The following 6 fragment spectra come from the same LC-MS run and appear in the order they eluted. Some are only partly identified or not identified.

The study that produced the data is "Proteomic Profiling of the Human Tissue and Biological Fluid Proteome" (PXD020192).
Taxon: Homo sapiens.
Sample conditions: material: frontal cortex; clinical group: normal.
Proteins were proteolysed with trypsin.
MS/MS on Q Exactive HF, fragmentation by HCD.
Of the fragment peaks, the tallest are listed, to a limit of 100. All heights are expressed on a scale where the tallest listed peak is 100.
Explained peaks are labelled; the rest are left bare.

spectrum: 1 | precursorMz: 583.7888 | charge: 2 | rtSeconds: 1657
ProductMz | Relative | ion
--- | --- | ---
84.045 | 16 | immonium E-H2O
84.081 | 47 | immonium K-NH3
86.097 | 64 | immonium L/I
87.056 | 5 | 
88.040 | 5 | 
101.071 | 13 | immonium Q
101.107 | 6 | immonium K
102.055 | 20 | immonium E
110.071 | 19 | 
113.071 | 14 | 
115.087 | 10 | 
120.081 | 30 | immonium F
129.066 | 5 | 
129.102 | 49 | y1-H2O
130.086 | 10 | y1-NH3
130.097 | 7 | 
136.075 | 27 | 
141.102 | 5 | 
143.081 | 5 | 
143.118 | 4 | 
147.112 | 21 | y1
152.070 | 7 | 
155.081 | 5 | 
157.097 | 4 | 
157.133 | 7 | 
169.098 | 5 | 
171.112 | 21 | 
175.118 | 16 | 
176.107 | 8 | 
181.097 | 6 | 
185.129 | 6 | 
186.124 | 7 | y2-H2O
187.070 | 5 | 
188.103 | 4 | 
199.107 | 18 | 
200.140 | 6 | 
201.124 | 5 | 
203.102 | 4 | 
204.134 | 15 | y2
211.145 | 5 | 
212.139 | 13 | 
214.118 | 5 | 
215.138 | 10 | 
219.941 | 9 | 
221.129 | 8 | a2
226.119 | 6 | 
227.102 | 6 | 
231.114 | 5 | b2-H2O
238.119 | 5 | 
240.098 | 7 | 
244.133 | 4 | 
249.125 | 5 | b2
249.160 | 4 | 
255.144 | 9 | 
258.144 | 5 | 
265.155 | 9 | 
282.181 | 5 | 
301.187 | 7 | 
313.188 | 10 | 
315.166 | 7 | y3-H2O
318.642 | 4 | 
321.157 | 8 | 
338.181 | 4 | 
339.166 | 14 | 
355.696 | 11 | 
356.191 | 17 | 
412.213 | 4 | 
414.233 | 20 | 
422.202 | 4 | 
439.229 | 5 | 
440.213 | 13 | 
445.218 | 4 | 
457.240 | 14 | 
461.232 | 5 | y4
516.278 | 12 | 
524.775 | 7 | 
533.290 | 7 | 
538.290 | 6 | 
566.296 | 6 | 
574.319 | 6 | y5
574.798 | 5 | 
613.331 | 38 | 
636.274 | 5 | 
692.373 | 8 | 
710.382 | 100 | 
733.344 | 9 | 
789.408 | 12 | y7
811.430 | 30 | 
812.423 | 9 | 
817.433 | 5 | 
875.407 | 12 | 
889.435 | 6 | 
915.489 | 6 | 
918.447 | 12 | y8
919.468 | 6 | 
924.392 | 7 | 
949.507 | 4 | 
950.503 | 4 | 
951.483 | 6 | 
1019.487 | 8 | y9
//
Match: FTESQLQEGK [95%]
Protein match: Transgelin (TAGLN, Q01995)
Specificity: one end was not made by the enzyme
Residues the ladder does not order: S4-Q5, Q7-E8

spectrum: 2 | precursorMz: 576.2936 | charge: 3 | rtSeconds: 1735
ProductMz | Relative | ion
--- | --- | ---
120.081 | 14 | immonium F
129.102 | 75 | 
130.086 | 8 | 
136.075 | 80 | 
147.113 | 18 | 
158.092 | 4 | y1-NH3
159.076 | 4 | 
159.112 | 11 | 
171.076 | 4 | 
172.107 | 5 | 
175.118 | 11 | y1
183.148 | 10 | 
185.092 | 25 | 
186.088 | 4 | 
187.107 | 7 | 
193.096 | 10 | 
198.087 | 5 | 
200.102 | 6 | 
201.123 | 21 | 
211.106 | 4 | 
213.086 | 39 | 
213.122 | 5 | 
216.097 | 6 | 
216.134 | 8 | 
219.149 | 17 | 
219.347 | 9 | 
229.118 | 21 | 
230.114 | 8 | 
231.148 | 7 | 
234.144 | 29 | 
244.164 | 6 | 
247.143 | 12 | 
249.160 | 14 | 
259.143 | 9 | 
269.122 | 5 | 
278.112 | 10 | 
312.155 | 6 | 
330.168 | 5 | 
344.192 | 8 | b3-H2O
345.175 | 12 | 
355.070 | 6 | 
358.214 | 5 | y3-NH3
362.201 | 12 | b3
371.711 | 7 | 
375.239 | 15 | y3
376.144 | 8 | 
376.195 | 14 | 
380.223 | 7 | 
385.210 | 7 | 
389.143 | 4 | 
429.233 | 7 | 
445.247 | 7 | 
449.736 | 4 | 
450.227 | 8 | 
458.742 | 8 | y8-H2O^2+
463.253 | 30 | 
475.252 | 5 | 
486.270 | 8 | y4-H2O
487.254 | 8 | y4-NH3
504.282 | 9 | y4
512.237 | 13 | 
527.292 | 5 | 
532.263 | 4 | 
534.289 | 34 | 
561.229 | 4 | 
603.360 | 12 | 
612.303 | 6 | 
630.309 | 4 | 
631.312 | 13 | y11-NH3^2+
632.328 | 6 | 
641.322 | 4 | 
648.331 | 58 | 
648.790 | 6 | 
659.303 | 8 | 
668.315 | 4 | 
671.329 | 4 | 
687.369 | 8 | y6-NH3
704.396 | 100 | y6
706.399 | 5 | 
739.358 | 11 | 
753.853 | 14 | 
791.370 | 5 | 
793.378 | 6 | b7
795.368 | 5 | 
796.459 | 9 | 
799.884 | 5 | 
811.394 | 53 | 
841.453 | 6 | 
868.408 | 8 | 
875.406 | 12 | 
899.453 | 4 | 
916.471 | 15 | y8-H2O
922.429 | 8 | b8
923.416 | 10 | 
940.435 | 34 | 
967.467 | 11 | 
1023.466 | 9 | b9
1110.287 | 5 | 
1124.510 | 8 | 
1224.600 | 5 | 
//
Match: LFTSQESETSLQ[+0.9840]SIR [40%]

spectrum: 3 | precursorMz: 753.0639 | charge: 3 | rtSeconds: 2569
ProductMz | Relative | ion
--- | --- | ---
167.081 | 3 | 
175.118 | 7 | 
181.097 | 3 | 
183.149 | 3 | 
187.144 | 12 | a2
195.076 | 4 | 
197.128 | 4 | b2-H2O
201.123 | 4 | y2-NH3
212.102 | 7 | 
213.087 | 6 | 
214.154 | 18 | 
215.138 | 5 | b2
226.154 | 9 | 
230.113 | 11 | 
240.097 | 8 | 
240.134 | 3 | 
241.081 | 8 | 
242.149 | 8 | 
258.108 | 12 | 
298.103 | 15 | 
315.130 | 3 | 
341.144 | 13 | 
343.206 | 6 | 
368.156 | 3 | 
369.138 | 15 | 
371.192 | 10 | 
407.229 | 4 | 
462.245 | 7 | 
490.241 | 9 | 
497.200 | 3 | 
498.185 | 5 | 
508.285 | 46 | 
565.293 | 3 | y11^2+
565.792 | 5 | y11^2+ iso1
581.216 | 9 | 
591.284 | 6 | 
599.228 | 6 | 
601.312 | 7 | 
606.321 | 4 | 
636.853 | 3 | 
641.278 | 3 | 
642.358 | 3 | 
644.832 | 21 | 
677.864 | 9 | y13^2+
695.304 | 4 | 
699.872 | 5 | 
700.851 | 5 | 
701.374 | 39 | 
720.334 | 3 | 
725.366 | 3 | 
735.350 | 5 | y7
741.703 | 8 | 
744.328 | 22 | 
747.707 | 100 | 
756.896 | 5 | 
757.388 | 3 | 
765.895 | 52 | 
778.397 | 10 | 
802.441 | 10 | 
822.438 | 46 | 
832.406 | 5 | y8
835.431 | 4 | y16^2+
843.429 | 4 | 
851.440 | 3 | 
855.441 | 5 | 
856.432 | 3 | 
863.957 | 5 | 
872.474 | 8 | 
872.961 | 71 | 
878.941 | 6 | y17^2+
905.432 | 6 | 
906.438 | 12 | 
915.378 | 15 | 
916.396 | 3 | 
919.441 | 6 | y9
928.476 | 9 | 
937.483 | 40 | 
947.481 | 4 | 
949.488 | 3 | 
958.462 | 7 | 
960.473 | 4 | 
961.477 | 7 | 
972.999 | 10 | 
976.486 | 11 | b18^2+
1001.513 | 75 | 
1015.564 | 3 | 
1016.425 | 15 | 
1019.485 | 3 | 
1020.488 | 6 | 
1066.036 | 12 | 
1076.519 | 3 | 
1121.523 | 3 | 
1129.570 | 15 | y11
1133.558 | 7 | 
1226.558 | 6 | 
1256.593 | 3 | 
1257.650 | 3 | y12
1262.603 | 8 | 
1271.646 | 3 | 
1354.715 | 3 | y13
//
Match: TLQ[+0.9840]RSLSDPKPLSPTAEESAK with an M+1 precursor [25%]; else TLQRSLSDPKPLSPTAEESAK with an M+2 precursor [5%]
The extra dalton could be deamidation or an isotope peak.

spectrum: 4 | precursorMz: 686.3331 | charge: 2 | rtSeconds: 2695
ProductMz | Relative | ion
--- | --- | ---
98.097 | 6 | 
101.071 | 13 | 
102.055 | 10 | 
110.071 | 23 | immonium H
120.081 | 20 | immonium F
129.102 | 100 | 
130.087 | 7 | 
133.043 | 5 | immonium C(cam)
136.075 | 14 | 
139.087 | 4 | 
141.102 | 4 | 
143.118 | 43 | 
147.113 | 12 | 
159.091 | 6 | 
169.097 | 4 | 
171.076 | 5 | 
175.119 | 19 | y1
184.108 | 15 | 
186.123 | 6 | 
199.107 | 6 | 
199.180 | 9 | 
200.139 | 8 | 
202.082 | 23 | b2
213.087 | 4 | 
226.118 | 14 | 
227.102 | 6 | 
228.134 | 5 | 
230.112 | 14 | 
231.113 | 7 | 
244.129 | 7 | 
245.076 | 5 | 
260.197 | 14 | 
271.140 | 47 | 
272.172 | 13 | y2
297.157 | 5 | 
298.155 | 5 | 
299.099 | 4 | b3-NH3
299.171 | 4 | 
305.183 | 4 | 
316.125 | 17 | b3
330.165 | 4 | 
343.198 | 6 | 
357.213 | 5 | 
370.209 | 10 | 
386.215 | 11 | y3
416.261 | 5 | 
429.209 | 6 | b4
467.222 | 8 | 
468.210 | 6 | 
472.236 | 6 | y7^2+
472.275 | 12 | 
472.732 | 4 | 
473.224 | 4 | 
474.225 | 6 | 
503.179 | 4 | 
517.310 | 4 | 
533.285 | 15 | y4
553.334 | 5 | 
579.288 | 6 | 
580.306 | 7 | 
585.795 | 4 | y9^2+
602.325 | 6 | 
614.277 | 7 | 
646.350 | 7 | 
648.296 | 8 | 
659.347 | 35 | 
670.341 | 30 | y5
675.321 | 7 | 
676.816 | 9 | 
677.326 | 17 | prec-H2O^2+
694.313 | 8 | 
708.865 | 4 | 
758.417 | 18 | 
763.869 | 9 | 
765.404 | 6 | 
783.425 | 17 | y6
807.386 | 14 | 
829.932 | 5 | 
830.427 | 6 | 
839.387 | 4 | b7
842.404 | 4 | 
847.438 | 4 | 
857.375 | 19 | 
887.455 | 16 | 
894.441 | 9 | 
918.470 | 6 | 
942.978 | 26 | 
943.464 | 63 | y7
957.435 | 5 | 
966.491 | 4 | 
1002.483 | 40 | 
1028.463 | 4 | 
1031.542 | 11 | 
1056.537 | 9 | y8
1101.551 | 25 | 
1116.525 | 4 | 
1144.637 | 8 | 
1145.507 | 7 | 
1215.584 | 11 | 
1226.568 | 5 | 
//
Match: SNNLC[+57.0215]LHFNPR [99%]
Protein match: Galectin-1 (LGALS1, P09382)
Specificity: one end was not made by the enzyme
Residues the ladder does not order: S1-N2

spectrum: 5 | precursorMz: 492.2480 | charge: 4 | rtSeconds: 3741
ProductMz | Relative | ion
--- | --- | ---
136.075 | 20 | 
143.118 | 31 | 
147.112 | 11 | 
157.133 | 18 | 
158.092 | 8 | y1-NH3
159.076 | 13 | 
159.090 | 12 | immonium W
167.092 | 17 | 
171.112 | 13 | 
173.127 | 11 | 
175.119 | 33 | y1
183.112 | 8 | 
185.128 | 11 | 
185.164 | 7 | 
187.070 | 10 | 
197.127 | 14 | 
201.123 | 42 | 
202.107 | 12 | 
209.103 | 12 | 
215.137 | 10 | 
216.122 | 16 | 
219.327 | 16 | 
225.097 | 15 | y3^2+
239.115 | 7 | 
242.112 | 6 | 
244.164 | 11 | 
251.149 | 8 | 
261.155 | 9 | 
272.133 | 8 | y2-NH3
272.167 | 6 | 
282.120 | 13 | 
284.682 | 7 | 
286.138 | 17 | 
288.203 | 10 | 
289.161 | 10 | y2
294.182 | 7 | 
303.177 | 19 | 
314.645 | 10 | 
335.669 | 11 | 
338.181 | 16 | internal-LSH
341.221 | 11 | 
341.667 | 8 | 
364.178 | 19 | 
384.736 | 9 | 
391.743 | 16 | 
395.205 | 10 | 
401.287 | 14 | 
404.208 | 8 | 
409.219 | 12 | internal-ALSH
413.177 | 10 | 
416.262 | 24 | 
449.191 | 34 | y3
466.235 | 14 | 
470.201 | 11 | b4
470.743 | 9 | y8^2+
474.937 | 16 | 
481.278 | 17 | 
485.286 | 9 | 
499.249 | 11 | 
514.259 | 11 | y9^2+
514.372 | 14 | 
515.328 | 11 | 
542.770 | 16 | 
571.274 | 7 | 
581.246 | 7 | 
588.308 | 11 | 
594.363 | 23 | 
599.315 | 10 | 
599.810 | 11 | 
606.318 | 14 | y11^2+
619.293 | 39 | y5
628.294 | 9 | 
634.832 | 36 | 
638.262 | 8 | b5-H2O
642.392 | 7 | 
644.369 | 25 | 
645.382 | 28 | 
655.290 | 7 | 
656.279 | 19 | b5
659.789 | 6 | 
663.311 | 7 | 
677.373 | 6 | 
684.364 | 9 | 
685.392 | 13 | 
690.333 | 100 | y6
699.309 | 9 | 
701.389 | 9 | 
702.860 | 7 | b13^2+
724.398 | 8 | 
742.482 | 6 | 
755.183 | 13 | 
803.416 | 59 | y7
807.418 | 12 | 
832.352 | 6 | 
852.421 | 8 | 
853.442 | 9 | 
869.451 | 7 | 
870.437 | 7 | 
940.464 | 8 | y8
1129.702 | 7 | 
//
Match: [+57.0215]-SSHTWVALSHIAGLC[+57.0215]NR [50%]; else SSHTWVALSH[+57.0215]IAGLC[+57.0215]NR [20%]; else SSH[+57.0215]TWVALSHIAGLC[+57.0215]NR [5%]
Localization is not certain.

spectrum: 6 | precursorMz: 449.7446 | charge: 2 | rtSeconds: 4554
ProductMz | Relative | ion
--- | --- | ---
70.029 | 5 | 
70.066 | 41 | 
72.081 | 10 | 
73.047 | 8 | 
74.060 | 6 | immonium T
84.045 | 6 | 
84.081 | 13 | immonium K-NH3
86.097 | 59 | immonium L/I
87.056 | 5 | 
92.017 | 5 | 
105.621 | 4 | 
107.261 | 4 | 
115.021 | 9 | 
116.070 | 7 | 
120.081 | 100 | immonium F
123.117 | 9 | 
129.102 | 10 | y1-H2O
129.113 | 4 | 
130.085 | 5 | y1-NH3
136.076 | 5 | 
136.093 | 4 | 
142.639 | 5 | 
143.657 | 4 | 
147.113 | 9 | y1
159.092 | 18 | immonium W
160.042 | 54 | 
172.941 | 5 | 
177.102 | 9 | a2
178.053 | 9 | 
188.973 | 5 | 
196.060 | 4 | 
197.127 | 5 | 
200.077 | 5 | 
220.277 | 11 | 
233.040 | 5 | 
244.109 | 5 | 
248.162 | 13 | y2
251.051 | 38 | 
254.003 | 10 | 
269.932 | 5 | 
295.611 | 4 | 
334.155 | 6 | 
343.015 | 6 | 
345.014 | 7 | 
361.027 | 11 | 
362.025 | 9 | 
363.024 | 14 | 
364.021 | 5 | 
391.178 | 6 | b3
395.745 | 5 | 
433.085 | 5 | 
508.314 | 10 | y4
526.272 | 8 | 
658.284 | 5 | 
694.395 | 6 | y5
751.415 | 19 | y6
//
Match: FGWFLTK [75%]